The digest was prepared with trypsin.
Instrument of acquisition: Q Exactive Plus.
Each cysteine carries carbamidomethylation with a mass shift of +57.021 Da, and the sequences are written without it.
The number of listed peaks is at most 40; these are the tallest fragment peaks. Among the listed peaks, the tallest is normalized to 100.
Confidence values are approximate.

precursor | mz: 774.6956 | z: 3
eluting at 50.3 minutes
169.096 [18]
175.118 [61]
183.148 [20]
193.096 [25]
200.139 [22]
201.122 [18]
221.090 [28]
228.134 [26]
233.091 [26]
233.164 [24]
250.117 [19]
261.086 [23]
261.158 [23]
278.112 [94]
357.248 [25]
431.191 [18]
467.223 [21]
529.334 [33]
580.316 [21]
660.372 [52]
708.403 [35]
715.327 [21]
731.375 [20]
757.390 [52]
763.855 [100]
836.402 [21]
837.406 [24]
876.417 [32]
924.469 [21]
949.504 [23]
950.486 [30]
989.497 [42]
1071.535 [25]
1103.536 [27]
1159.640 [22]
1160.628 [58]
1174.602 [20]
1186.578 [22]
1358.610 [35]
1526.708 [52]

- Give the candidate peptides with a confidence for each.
  YNLGYGQPAGDDFTDKIYER
Probability: 99%
Competing matches: n/a

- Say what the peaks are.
  int. PA = 169.096, y1 = 175.118, int. GY-CO = 193.096, int. NL-CO = 200.139, int. GY = 221.090, int. NL = 228.134, a2 = 250.117, b2-NH3 = 261.086, b2 = 278.112, b4-NH3 = 431.191, y3 = 467.223, y4 = 580.316, y5 = 708.403, y12++ = 715.327, y13++ = 763.855, y7 = 924.469, y8 = 1071.535, y9 = 1186.578, y11 = 1358.610, y13 = 1526.708

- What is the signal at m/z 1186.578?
  m/z 1186.578 corresponds to y9, i.e. the last 9 residues (DFTDKIYER), charge 1+.

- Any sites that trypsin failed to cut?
  1 (after K16).